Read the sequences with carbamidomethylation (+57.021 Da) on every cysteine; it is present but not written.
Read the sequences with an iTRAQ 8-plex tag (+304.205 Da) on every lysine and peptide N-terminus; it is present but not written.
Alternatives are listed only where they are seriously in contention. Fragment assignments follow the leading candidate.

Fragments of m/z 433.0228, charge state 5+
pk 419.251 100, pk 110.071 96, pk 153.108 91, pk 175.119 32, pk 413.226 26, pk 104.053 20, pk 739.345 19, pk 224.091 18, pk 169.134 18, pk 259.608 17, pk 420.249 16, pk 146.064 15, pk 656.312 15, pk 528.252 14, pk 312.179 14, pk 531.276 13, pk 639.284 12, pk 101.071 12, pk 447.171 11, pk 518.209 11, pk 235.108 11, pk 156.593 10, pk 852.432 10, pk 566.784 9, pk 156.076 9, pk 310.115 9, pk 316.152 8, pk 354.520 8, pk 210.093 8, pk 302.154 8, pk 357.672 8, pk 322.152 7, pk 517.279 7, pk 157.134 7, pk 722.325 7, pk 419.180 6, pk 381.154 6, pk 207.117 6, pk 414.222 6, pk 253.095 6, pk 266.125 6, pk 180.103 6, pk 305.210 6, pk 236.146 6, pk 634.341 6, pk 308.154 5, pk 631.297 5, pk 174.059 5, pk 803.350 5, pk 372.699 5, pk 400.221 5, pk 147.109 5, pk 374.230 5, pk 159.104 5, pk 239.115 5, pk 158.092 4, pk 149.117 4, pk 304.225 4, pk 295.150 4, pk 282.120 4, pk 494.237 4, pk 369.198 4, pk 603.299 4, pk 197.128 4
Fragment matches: 175.119 (y1), 312.179 (y2), 156.593 (y2^2), 413.226 (y3), 207.117 (y3^2), 528.252 (y4), 656.312 (y5), 803.350 (y6), 531.276 (b7^2), 354.520 (b7^3), 158.092 (y1-NH3), 295.150 (y2-NH3), 639.284 (y5-NH3), 739.345 (y6-CH4SO), 852.432 (y7-CH4SO), 169.134 (int(PV-CO)), 197.128 (int(PV)), 239.115 (int(TH)), 253.095 (int(HN[Deamidated])), 266.125 (int(GHA)), 310.115 (int(HN[Deamidated]G)), 381.154 (int(N[Deamidated]GHA)), 447.171 (int(HN[Deamidated]GH)), 101.071 (immonium Q), 104.053 (immonium M), 110.071 (immonium H)
Suggested sequence: NPVHN[Deamidated]GHALLM[Oxidation]QDTHR [high]; N[Deamidated]PVHNGHALLM[Oxidation]QDTHR [very low]
The fragments leave the site open.
Formula: C84[13C]7H145N30[15N]O28S
Monoisotopic mass: 2160.0801 Da
Error: -1.2 ppm
Matched intensity: 46%
Bond coverage: 7 of 15
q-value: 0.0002
Neutral mass: 2160.078 Da
Order not shown by the fragments: N1-H7, A8-L10

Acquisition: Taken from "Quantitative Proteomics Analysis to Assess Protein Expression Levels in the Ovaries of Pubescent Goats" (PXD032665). Taxonomy: Capra hircus. Sample details: strain: Anhui white goat; material: ovary; itraq mix: prepubertal and pubertal ovaries. Protein digestion was performed with trypsin. Measured on Q Exactive HF.